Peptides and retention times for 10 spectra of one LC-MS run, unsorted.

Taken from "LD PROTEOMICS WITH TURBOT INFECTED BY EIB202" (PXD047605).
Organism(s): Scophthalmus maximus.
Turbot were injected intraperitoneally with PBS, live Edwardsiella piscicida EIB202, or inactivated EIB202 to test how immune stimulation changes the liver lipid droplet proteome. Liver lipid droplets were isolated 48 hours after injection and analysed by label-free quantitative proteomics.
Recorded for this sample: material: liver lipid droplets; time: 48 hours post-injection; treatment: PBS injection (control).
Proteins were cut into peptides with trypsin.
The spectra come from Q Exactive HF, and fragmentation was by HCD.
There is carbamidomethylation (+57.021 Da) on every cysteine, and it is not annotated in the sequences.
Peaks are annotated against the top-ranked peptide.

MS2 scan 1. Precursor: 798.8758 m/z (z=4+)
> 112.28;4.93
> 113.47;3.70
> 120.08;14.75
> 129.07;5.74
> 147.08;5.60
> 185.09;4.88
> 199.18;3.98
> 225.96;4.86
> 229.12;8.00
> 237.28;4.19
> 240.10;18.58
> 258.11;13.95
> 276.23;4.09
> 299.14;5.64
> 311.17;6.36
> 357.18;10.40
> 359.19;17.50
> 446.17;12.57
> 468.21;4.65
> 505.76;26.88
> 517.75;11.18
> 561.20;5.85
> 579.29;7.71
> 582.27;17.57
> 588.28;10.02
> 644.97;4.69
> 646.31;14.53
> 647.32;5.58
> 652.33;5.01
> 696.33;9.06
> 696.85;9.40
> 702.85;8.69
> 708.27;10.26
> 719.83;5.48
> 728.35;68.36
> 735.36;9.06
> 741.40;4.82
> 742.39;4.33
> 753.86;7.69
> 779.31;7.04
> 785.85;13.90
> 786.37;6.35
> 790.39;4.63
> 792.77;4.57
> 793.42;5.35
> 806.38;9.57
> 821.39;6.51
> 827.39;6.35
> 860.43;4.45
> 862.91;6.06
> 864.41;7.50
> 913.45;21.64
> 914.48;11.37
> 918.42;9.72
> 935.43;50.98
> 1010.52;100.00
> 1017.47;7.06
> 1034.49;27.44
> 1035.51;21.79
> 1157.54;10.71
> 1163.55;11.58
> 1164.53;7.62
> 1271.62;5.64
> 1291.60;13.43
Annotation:
1010.52	y10
728.35	y14²⁺
935.43	b8
1034.49	b9
505.76	y10²⁺
913.45	y9
240.10	int(EQ-H2O)
359.19	y3
120.08	imm(F)
646.31	y6
258.11	int(EQ)
785.85	y15²⁺
1291.60	b11
446.17	int(PSNM(+15.99))
1163.55	b10
1157.54	y11
357.18	int(VEQ)
588.28	b5
806.38	b7
229.12	int(EV)
579.29	y11²⁺
753.86	y15-CH4SO²⁺
1017.47	b9-NH3
311.17	b3
299.14	int(PSN)
719.83	y14-NH3²⁺
185.09	int(PS)
Call: NPVNYFAEVEQLAFDPSNM(+15.99)PPGIEASPDK, 0.99
RT (min): 79.7

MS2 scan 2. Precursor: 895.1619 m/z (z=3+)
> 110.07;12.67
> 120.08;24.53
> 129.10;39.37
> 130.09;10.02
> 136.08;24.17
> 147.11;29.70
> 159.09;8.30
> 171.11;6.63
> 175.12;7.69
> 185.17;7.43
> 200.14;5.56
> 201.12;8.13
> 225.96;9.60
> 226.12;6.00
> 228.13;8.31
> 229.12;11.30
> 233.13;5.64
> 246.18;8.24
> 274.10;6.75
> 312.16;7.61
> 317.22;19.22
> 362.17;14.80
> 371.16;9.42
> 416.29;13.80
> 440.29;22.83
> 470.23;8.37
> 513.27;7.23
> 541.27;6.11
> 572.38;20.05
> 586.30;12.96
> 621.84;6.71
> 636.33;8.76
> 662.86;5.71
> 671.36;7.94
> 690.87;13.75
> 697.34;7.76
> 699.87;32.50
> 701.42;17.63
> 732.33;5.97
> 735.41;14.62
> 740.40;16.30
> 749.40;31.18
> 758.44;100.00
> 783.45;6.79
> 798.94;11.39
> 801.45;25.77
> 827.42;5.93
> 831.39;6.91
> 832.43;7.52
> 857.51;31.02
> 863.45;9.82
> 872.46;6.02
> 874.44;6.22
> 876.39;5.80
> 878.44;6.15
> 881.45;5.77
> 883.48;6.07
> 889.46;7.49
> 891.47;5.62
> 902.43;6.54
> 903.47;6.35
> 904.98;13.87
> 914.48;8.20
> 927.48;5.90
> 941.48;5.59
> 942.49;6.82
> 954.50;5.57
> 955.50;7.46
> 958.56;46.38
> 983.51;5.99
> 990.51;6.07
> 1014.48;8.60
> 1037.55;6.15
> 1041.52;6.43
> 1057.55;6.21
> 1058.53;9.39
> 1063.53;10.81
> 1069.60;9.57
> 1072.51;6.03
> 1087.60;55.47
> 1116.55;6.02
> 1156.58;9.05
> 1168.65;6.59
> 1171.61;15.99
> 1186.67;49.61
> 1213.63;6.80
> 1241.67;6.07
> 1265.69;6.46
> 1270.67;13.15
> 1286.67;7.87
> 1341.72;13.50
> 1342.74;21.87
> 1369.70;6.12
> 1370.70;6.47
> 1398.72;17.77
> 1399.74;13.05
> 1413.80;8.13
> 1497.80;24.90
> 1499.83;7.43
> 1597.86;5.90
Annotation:
758.44	y8
1087.60	y11
1186.67	y12
958.56	y10
129.10	y1-H2O
699.87	b14²⁺
749.40	b15²⁺
857.51	y9
147.11	y1
801.45	b7
1497.80	b15
136.08	imm(Y)
440.29	b4
1342.74	y14
572.38	y6
317.22	y3
1398.72	b14
701.42	y7
740.40	b15-H2O²⁺
1171.61	b11
362.17	int(PYT)
904.98	b18-H2O²⁺
416.29	y4
690.87	b14-H2O²⁺
1341.72	b13
1270.67	b12
586.30	b11²⁺
798.94	b16²⁺
229.12	int(VE)
130.09	y1-NH3
863.45	b17²⁺
1069.60	y11-H2O
371.16	int(PGTD)
470.23	int(PGTDV)
228.13	int(VAG)
246.18	y2
1413.80	y15
201.12	int(TV)
671.36	b13²⁺
783.45	b7-H2O
274.10	int(GTD)
171.11	int(VA)
1168.65	y12-H2O
983.51	b20-NH3²⁺
954.50	b19-H2O²⁺
Call: KPTLPYTPGTDVAGVVETVGEGVVAVK, 0.90
RT (min): 69.2

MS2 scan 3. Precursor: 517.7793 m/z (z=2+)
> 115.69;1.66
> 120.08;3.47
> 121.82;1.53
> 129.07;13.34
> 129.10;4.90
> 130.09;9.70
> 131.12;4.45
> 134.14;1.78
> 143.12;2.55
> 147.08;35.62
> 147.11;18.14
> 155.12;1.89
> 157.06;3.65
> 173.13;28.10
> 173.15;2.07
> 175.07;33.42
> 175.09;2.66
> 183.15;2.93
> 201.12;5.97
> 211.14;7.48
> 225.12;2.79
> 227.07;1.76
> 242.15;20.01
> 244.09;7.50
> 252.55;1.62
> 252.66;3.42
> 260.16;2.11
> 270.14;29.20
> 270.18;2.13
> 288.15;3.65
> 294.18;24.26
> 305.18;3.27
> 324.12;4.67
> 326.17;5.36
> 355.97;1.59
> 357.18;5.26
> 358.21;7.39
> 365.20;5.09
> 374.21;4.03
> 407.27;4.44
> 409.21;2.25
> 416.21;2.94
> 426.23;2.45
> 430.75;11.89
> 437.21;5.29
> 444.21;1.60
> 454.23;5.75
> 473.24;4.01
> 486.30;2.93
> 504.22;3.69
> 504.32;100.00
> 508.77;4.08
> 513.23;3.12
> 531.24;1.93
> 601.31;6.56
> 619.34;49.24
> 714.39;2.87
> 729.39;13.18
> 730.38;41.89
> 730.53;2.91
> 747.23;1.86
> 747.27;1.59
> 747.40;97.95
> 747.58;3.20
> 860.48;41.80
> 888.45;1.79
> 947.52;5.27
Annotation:
504.32	y4
747.40	y6
619.34	y5
730.38	y6-NH3
860.48	y7
147.08	a2
175.07	b2
270.14	b3-H2O
173.13	int(SI-CO)
294.18	y2
242.15	int(IQ)
147.11	y1
729.39	y6-H2O
430.75	y7²⁺
130.09	y1-NH3
244.09	int(QD)
211.14	int(PL)
358.21	int(PLF)
201.12	int(SI)
454.23	int(IQDP)
326.17	int(DPL)
947.52	y8
357.18	int(IQD)
365.20	y6-H2O²⁺
129.10	y1-H2O
407.27	y3
508.77	parent-H2O²⁺
374.21	y6²⁺
473.24	int(DPLF)
157.06	b2-H2O
288.15	b3
120.08	imm(F)
252.66	y4²⁺
513.23	b5-H2O
416.21	b4
486.30	y4-H2O
183.15	int(PL-CO)
260.16	a3
531.24	b5
888.45	b8
444.21	int(SIQD)
Call: SSIQDPLFK, 0.99
RT (min): 32.8

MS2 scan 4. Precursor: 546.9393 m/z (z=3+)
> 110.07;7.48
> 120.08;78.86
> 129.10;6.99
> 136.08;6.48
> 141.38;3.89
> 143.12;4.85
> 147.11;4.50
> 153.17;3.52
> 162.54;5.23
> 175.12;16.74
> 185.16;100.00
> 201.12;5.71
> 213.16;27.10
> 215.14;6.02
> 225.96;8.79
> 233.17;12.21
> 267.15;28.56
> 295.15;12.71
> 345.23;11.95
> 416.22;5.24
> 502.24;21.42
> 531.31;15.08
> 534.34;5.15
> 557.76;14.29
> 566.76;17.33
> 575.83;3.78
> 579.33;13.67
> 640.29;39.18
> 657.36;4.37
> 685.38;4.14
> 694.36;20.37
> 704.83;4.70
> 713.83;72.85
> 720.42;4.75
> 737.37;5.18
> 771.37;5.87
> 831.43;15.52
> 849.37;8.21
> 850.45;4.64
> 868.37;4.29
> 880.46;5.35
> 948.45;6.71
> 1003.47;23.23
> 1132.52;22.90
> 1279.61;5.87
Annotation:
185.16	a2
120.08	imm(F)
713.83	y11²⁺
640.29	y10²⁺
267.15	int(FF-CO)
213.16	b2
1003.47	y8
1132.52	y9
502.24	y8²⁺
694.36	y5
566.76	y9²⁺
175.12	y1
831.43	y6
531.31	y4
557.76	y9-H2O²⁺
295.15	int(FF)
345.23	y3
110.07	imm(H)
136.08	imm(Y)
1279.61	y10
416.22	y6²⁺
704.83	y11-H2O²⁺
Call: VIFFEGDHYWGIR, 0.99
RT (min): 56.8

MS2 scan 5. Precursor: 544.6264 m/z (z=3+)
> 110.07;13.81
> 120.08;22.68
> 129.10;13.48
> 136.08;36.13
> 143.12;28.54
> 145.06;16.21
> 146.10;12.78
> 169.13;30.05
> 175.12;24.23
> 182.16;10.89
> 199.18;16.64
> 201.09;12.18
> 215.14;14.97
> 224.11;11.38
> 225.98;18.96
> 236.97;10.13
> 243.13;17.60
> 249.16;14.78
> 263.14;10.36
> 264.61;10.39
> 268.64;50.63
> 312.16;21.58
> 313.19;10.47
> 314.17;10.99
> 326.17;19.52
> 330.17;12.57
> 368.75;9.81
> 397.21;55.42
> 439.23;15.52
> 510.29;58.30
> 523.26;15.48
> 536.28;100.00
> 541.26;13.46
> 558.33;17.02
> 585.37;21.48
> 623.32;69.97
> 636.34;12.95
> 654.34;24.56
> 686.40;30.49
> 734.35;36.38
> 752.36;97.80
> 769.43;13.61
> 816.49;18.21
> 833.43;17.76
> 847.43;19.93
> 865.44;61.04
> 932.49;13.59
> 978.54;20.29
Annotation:
536.28	y4
752.36	y6
623.32	y5
865.44	y7
510.29	int(PVEAI)
397.21	int(PVEA)
268.64	y4²⁺
734.35	y6-H2O
136.08	imm(Y)
654.34	b7
175.12	y1
312.16	y5²⁺
978.54	y8
847.43	y7-H2O
326.17	int(PVE)
243.13	int(LE)
145.06	b2
439.23	y3
523.26	b6-H2O
215.14	int(LE-CO)
541.26	b6
636.34	b7-H2O
330.17	int(LES)
201.09	int(EA)
224.11	b3-H2O
314.17	int(EAI)
Call: GSPVEAIILESPYTR, 0.99
RT (min): 60.8

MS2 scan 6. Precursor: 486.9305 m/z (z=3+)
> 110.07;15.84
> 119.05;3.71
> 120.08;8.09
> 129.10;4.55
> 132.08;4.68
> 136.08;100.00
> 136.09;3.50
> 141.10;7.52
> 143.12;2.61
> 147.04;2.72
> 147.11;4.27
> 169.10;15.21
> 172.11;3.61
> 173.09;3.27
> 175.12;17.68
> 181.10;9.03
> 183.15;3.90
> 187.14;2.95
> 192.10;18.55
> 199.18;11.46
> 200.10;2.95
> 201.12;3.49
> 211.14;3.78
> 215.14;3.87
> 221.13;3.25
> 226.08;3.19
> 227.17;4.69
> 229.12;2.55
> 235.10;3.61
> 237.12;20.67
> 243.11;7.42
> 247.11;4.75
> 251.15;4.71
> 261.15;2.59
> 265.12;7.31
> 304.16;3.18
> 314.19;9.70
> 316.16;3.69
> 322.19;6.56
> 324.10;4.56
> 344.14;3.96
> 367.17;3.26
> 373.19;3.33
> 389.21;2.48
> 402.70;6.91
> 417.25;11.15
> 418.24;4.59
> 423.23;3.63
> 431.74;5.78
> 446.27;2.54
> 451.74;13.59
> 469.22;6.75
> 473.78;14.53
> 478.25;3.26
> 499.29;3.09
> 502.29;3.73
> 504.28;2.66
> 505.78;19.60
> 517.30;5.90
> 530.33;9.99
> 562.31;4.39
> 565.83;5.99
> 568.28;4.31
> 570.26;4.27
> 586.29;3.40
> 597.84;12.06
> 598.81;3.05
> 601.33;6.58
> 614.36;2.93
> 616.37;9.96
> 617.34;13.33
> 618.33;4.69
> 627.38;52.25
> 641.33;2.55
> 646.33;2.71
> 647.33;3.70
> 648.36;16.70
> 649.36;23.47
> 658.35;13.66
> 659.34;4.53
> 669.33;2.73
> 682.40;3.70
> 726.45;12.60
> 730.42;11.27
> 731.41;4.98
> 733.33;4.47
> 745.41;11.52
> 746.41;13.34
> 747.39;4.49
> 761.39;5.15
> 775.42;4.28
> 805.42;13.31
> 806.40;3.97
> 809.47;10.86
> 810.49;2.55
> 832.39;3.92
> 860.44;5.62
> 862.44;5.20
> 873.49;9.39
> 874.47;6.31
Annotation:
136.08	imm(Y)
627.38	y5
237.12	a2
505.78	y8²⁺
175.12	y1
648.36	y11²⁺
110.07	imm(H)
473.78	y8-CH4SO²⁺
726.45	y6
597.84	y10²⁺
199.18	int(LI-CO)
417.25	y3
530.33	y4
314.19	y5²⁺
873.49	y7
265.12	b2
469.22	int(ALHM(+15.99))
322.19	int(ALH)
247.11	b2-H2O
251.15	int(LH)
227.17	int(LI)
733.33	b6
562.31	y9²⁺
568.28	b5-H2O
832.39	b7
183.15	int(PL-CO)
211.14	int(PL)
586.29	b5
173.09	int(TA)
367.17	b6²⁺
304.16	y2
669.33	b6-CH4SO
Call: YTALHM(+15.99)VPLIER, 0.99
RT (min): 32.4

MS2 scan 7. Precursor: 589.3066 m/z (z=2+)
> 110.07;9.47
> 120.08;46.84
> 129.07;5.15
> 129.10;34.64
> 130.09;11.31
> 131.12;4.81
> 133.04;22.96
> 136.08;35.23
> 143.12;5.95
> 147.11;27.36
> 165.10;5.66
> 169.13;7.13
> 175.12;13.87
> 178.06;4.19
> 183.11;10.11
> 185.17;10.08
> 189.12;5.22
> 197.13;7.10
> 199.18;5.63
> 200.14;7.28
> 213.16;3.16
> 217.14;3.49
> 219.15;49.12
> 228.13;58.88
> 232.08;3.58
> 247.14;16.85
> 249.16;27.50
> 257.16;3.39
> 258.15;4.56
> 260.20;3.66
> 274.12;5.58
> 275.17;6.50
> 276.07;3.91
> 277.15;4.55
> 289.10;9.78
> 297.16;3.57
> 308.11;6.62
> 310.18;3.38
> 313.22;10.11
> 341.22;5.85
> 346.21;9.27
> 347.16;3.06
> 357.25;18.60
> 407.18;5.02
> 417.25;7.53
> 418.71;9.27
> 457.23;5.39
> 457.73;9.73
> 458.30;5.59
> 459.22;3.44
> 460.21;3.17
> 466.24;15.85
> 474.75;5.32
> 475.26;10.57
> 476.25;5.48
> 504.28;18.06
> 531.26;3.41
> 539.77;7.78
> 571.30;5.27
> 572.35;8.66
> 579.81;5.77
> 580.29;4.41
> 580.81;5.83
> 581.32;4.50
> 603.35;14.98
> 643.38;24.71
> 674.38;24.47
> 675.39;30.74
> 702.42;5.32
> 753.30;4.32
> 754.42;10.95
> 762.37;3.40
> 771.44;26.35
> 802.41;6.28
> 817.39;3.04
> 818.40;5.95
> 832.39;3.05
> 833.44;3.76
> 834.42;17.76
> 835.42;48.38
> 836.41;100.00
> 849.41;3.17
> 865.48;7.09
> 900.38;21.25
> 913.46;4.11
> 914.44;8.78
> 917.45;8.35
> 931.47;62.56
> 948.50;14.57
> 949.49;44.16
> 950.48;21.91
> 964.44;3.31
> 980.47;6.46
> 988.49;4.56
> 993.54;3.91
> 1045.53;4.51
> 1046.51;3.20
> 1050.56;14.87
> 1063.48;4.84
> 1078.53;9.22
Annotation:
931.47	y8
219.15	a2
120.08	imm(F)
129.10	y1-H2O
147.11	y1
771.44	y7
643.38	y6
133.04	imm(C(cam))
357.25	y3
247.14	b2
466.24	y8²⁺
130.09	y1-NH3
754.42	y7-NH3
457.73	y8-NH3²⁺
1078.53	y9
914.44	y8-NH3
572.35	y5
539.77	y9²⁺
458.30	y4
457.23	y8-H2O²⁺
407.18	b3
913.46	y8-H2O
260.20	y2
531.26	y9-NH3²⁺
Call: VFCQANTPLK, 0.99
Further peaks fit a co-eluting peptide: AGVICAVSAAQK (2+, m/z 587.82): b2 129.07, b3 228.13, y2 275.17, b4 341.22, y3 346.21, y4 417.25, y5 504.28, y6 603.35, y7 674.38, y8 834.42
RT (min): 17.8

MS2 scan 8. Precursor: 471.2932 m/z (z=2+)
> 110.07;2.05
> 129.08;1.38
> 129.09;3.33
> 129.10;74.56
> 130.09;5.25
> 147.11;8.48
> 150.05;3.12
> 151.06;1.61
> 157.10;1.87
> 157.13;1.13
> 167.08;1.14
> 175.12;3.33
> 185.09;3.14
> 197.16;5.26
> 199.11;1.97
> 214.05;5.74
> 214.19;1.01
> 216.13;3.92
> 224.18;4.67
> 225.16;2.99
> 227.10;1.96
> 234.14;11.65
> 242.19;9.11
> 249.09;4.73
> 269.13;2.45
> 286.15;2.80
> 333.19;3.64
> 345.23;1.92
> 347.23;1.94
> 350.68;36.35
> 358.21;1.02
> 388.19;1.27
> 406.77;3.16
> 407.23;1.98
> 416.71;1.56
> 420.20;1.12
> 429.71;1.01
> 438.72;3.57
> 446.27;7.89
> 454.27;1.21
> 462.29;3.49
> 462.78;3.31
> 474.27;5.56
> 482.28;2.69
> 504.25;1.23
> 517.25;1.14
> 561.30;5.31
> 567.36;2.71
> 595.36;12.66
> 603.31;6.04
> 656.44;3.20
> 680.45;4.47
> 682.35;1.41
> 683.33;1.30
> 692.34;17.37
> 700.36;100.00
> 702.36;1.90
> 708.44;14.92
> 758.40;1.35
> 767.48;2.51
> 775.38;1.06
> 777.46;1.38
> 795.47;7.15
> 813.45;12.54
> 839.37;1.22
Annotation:
129.10	y1-H2O
708.44	b6
595.36	b5
234.14	y2
147.11	y1
795.47	b7
130.09	y1-NH3
680.45	a6
216.13	y2-H2O
462.29	parent-H2O²⁺
462.78	parent-NH3²⁺
656.44	y6
406.77	y7²⁺
286.15	b2
567.36	a5
482.28	b4
767.48	a7
269.13	b2-NH3
347.23	y3
777.46	b7-H2O
Call: ERPVLLSK, 0.99
Further peaks fit a co-eluting peptide: TM(+15.99)MDIGTR (2+, m/z 470.71): y1 175.12, b2 249.09, y3 333.19, y4 446.27, y5 561.30, y6 692.34, y7 839.37
RT (min): 10.2

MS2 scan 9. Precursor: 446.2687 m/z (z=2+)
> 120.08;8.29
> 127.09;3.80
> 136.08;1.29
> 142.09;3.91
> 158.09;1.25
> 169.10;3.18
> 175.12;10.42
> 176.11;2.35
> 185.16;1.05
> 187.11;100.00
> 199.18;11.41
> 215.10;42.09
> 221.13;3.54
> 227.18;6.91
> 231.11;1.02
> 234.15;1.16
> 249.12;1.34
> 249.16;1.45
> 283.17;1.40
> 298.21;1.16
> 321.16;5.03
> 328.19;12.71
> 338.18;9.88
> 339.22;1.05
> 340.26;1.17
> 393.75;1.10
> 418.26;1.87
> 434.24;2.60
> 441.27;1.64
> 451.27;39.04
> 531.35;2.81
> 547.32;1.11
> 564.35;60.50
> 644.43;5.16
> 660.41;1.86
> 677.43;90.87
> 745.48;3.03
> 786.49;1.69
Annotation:
187.11	a2
677.43	y5
564.35	y4
215.10	b2
451.27	y3
328.19	b3
199.18	int(LL-CO)
175.12	y1
338.18	y2
227.18	int(LL)
321.16	y2-NH3
434.24	y3-NH3
660.41	y5-NH3
441.27	b4
136.08	imm(Y)
158.09	y1-NH3
340.26	int(LLL)
547.32	y4-NH3
339.22	y5²⁺
Call: DVLLLYR, 0.99
RT (min): 46.7

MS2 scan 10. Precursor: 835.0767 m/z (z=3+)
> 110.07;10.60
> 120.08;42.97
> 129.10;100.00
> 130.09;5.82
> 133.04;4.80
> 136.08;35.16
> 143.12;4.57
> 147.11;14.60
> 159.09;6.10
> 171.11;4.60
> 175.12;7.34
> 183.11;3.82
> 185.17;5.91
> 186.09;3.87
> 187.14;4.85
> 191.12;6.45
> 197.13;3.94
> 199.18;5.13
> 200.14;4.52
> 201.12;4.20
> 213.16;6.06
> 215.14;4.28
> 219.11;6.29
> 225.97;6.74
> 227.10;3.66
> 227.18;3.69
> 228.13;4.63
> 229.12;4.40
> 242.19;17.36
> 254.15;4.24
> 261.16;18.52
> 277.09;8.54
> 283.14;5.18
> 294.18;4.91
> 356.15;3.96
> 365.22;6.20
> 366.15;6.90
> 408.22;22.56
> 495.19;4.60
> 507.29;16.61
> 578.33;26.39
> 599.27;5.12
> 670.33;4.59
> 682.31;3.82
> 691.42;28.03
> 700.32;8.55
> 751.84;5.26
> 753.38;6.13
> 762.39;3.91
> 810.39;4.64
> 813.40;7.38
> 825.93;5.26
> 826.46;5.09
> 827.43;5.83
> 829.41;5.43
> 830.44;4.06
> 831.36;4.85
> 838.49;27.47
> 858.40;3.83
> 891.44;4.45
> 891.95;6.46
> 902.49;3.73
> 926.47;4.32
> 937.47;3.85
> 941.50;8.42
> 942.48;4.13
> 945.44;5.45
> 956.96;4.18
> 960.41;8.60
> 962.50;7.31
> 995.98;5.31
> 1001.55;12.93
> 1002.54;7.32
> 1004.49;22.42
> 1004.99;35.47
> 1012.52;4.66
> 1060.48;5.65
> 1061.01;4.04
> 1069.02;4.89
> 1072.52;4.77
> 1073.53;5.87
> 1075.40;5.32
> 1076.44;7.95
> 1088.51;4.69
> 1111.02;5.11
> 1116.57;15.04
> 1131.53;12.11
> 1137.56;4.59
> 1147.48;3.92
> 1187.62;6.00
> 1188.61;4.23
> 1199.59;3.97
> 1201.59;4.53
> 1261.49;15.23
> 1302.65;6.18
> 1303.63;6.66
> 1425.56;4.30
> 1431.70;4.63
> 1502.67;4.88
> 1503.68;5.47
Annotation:
129.10	y1-H2O
120.08	imm(F)
136.08	imm(Y)
691.42	y6
838.49	y7
578.33	y5
408.22	y3
261.16	y2
242.19	b2
507.29	y4
1116.57	y9
147.11	y1
1001.55	y8
1131.53	y19²⁺
960.41	y16-NH3²⁺
700.32	int(PPMCIT)
941.50	b8
1302.65	y11
1187.62	y10
1073.53	b9 isotope
130.09	y1-NH3
1503.68	b13 isotope
829.41	parent-NH3³⁺
751.84	b13²⁺
599.27	int(PPMCI)
1502.67	b13
133.04	imm(C(cam))
1072.52	b9
1431.70	y12
1201.59	b10
254.15	y4²⁺
Call: IKPPMCITMEDADYFLAVFNK, 0.99
RT (min): 80.6